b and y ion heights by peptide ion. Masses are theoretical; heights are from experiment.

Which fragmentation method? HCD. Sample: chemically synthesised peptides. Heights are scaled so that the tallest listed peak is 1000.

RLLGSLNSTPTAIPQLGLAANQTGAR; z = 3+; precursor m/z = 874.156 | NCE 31
x=175.119 y=13 <y1>
x=303.178 y=25 <y3>
x=383.277 y=12 <b3>
x=404.225 y=28 <y4>
x=421.248 y=11 <b8++>
x=471.772 y=28 <b9++>
x=532.284 y=24 <y5>
x=570.822 y=12 <b11++>
x=606.341 y=46 <b12++>
x=646.327 y=89 <y6>
x=648.855 y=270 <y13++>
x=705.397 y=8 <y14++>
x=717.364 y=180 <y7>
x=754.457 y=44 <b7>
x=788.401 y=226 <y8>
x=841.489 y=36 <b8>
x=901.485 y=96 <y9>
x=942.537 y=322 <b9>
x=958.506 y=458 <y10>
x=1071.591 y=210 <y11>
x=1140.637 y=12 <b11>
x=1199.649 y=47 <y12>
x=1211.674 y=228 <b12>
x=1296.702 y=1000 <y13>
x=1324.758 y=584 <b13>
x=1409.786 y=16 <y14>
x=1549.870 y=14 <b15>
x=1678.923 y=10 <y17>

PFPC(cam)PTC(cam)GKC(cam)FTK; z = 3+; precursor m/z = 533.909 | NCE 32
x=147.113 y=272 <y1>
x=245.128 y=390 <b2>
x=248.160 y=80 <y2>
x=501.231 y=113 <y8++>
x=502.212 y=58 <b4>
x=549.757 y=469 <y9++>
x=555.260 y=111 <y4>
x=629.773 y=449 <y10++>
x=678.299 y=999 <y11++>
x=683.354 y=54 <y5>
x=740.376 y=115 <y6>
x=751.833 y=163 <y12++>
x=900.407 y=103 <y7>
x=1001.454 y=116 <y8>
x=1098.507 y=1000 <y9>

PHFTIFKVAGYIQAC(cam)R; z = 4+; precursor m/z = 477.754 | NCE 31
x=175.119 y=225 <y1>
x=235.119 y=515 <b2>
x=335.150 y=161 <y2>
x=382.187 y=71 <b3>
x=406.187 y=807 <y3>
x=483.235 y=121 <b4>
x=534.245 y=1000 <y4>
x=549.808 y=92 <b10++>
x=596.319 y=147 <b5>
x=631.340 y=124 <b11++>
x=647.329 y=69 <y5>
x=743.388 y=239 <b6>
x=871.482 y=28 <b7>

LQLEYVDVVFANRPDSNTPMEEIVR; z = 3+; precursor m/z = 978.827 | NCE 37
x=175.119 y=335 <y1>
x=242.150 y=1000 <b2>
x=274.187 y=35 <y2>
x=355.234 y=160 <b3>
x=387.271 y=148 <y3>
x=484.277 y=72 <b4>
x=516.314 y=174 <y4>
x=645.357 y=29 <y5>
x=694.330 y=31 <y12++>
x=772.380 y=54 <y13++>
x=829.402 y=69 <y14++>
x=864.920 y=120 <y15++>
x=873.450 y=182 <y7>
x=938.455 y=301 <y16++>
x=974.498 y=43 <y8>
x=987.989 y=347 <y17++>
x=1037.523 y=713 <y18++>
x=1088.541 y=26 <y9>
x=1095.036 y=638 <y19++>
x=1144.571 y=373 <y20++>
x=1175.573 y=476 <y10>
x=1226.102 y=620 <y21++>
x=1290.599 y=379 <y11>
x=1290.624 y=379 <y22++>
x=1347.166 y=530 <y23++>
x=1387.652 y=235 <y12>

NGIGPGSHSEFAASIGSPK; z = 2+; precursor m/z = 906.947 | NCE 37
x=147.113 y=242 <y1>
x=172.072 y=349 <b2>
x=244.166 y=1000 <y2>
x=285.156 y=194 <b3>
x=331.198 y=172 <y3>
x=388.219 y=217 <y4>
x=501.303 y=40 <y5>
x=588.335 y=125 <y6>
x=615.809 y=51 <y12++>
x=659.372 y=42 <y7>
x=730.409 y=48 <y8>
x=736.362 y=206 <y15++>
x=764.873 y=310 <y16++>
x=877.478 y=58 <y9>
x=936.417 y=55 <b10>
x=1006.520 y=128 <y10>
x=1093.552 y=198 <y11>
x=1154.522 y=56 <b12>
x=1230.611 y=65 <y12>
x=1317.643 y=40 <y13>
x=1471.718 y=63 <y15>
x=1528.739 y=68 <y16>

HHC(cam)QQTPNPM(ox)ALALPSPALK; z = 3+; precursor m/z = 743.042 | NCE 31
x=147.113 y=136 <y1>
x=260.197 y=183 <y2>
x=275.125 y=255 <b2>
x=306.689 y=24 <y6++>
x=346.140 y=74 <b5++>
x=396.664 y=146 <b6++>
x=428.287 y=449 <y4>
x=435.156 y=69 <b3>
x=502.212 y=272 <b8++>
x=515.319 y=64 <y5>
x=550.738 y=155 <b9++>
x=563.214 y=90 <b4>
x=612.372 y=1000 <y6>
x=612.855 y=552 <y12++>
x=624.256 y=243 <b10++>
x=659.774 y=225 <b11++>
x=691.273 y=223 <b5>
x=718.403 y=30 <y14++>
x=725.456 y=364 <y7>
x=751.835 y=78 <b13++>
x=792.321 y=416 <b6>
x=796.493 y=570 <y8>
x=909.577 y=287 <y9>
x=980.614 y=450 <y10>
x=1003.416 y=751 <b8>
x=1127.649 y=46 <y11>
x=1224.702 y=125 <y12>